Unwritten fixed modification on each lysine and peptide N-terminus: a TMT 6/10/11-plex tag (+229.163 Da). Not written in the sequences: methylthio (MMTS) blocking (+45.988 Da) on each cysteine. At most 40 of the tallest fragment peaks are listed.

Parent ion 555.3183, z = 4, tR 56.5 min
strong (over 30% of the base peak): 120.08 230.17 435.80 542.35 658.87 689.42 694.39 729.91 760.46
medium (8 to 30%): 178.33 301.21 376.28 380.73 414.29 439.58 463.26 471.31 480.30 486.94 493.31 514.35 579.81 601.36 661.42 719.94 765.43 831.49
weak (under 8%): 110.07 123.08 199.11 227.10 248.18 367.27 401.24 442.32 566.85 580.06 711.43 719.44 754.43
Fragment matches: 110.07 = imm(H) | 120.08 = imm(F) | 230.17 = tag ion | 301.21 = b1 | 367.27 = y2^2+ | 376.28 = y1 | 401.24 = y6^3+ | 414.29 = b2 | 435.80 = y3^2+ | 439.58 = y7^3+ | 463.26 = y8^3+ | 471.31 = b3 | 486.94 = y9^3+ | 493.31 = y4^2+ | 514.35 = a4 | 542.35 = b4 | 566.85 = y5^2+ | 601.36 = y6^2+ | 658.87 = y7^2+ | 661.42 = a5 | 689.42 = b5 | 694.39 = y8^2+ | 729.91 = y9^2+ | 760.46 = b6 | 765.43 = y10^2+ | 831.49 = b7
Ranking:
1. AIGAFAAADS[Dehydrated]FDHKK: 0.90
Modifications: dehydration on S10
Calculated mass: 2217.2515 Da
Bond coverage: 14 of 14
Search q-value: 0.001
Observed mass: 2217.244 Da

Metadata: Source organism: Mus musculus. Sample conditions: strain: C57BL/6J; material: quadriceps muscle; extract: TiO2 phosphopeptide enrichment (acetyl-lysine flow-through); sex: male; mixed groups: young, aged, aged + Corylin, pooled reference. Enzyme used for proteolysis: trypsin. Instrument | Orbitrap Fusion Lumos.